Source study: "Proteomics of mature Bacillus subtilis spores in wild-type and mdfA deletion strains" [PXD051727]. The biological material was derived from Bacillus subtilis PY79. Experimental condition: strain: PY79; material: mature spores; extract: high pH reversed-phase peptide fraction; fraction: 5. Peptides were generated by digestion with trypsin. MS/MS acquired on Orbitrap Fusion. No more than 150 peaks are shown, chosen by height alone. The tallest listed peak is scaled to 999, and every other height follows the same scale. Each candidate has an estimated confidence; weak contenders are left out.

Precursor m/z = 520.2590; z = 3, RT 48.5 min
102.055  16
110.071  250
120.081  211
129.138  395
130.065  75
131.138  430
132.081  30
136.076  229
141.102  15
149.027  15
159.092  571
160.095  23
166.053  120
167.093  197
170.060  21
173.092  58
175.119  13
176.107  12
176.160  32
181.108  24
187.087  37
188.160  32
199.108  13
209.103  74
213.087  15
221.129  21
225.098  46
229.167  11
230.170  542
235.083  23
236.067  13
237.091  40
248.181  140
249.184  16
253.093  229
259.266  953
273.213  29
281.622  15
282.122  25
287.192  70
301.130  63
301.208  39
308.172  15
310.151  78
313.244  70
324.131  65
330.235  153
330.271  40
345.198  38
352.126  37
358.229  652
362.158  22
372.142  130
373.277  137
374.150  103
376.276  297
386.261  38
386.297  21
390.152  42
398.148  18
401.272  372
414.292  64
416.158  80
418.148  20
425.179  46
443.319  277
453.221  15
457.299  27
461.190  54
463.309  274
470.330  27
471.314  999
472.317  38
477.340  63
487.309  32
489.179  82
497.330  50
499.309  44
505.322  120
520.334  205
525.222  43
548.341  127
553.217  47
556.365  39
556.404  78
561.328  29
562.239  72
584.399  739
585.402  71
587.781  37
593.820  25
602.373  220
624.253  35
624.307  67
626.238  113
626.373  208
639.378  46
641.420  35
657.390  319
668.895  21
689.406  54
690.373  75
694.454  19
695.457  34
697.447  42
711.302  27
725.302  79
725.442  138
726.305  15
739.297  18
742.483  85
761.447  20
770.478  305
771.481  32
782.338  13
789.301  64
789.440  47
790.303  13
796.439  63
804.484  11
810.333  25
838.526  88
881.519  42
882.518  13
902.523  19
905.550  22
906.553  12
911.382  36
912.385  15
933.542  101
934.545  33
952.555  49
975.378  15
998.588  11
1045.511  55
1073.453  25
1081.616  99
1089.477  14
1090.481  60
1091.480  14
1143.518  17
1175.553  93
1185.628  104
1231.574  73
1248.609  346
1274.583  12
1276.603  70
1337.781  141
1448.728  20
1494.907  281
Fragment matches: y1 = 166.053; y2 = 237.091; y3 = 374.150; y4 = 489.179; y5 = 626.238; y6 = 789.301; y7 = 975.378; b1 = 287.192; b2 = 358.229; b3 = 471.314; b4 = 584.399; b5 = 770.478; b6 = 933.542; b8 = 1185.628; y1-CH4SO = 102.055; y2-CH4SO = 173.092; y3-CH4SO = 310.151; y4-CH4SO = 425.179; y5-CH4SO = 562.239; y6-CH4SO = 725.302; y7-CH4SO = 911.382; a2 = 330.235; a3 = 443.319; a4 = 556.404; a5 = 742.483; a6 = 905.550; int(DHA) = 324.131; int(HDH) = 390.152; int(YHD) = 416.158; int(HDHA) = 461.190; int(YHDH) = 553.217; imm. H = 110.071; imm. Y = 136.076; imm. W = 159.092; intact tag = 230.170; tag reporter = 129.138; tag reporter = 131.138; imm. W isotope = 160.095; b3 isotope = 472.317; b4 isotope = 585.402; y6-CH4SO isotope = 726.305; b5 isotope = 771.481; y6 isotope = 790.303; a6 isotope = 906.553; y7-CH4SO isotope = 912.385; b6 isotope = 934.545
Potential peptides:
* (tmt)-GAILWYHDHAM(ox) (secure, 99%)
Mods: a TMT 6/10/11-plex tag on the N-terminus and oxidation on M11
Chemical formula: C69[13C]4H104N17[15N]O18S
Precursor error: -3.2 ppm
Explained intensity: 48%
Cleavages seen: 10 of 10